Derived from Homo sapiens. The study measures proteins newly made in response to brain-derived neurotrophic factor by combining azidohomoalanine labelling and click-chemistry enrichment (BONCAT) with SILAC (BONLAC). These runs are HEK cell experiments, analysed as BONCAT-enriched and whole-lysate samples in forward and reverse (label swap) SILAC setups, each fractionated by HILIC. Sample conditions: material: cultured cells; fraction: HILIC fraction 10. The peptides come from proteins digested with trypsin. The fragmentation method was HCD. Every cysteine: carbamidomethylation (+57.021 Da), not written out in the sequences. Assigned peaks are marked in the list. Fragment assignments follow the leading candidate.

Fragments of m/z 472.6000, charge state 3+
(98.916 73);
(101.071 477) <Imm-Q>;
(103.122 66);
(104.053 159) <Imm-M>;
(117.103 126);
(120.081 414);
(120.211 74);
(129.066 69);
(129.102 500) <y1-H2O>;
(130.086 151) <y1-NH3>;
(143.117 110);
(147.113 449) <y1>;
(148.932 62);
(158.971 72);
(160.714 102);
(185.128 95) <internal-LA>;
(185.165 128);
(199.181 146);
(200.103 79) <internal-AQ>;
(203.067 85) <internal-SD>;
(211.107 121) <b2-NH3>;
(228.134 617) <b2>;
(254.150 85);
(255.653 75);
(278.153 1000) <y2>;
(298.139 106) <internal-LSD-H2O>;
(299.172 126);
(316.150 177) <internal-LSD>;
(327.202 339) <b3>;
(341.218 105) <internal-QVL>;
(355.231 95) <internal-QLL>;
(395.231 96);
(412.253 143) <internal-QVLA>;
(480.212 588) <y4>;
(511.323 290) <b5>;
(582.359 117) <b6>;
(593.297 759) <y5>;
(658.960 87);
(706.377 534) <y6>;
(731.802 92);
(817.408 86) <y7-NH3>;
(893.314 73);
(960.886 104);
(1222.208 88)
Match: VQVLAAQLLSDMK (prob. 90%)
Chemical formula: C62H110N16O19S
Monoisotopic mass: 1414.7854 Da
Precursor error: -5.1 ppm
Matched intensity: 76%
Backbone bonds with an ion: 9 of 12
Protein: MTOR-associated protein MEAK7 (MEAK7, Q6P9B6)
Protein positions: 162-174
Protein's organism: Homo sapiens